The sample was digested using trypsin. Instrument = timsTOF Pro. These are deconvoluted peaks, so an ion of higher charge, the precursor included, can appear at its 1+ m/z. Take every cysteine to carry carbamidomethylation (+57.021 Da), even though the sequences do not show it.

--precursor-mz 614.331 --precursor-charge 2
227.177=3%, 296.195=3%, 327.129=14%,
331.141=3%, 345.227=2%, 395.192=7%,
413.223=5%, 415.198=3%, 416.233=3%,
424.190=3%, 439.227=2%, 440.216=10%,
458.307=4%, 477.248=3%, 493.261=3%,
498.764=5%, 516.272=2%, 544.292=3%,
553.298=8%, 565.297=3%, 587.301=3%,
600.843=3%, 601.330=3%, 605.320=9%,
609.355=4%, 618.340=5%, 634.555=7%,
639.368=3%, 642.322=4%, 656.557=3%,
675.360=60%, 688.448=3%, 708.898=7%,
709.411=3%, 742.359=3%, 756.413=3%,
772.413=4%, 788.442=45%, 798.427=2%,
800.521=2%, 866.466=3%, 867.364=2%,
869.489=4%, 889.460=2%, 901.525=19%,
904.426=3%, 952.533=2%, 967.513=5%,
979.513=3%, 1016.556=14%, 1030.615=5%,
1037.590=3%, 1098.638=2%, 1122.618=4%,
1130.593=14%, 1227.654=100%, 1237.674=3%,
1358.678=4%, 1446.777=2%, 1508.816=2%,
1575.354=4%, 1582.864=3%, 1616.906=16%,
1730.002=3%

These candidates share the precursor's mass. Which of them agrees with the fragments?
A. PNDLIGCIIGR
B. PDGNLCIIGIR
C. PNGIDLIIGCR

A, i.e. PNDLIGCIIGR.

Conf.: 99%
Ion assignments:
mz,ion
227.177,int. LI
327.129,b3
331.141,int. IGC
345.227,y3
440.216,b4
458.307,y4
553.298,b5
605.320,parent-H2O^2
618.340,y5
675.360,y6
788.442,y7
901.525,y8
1016.556,y9
1130.593,y10
1227.654,parent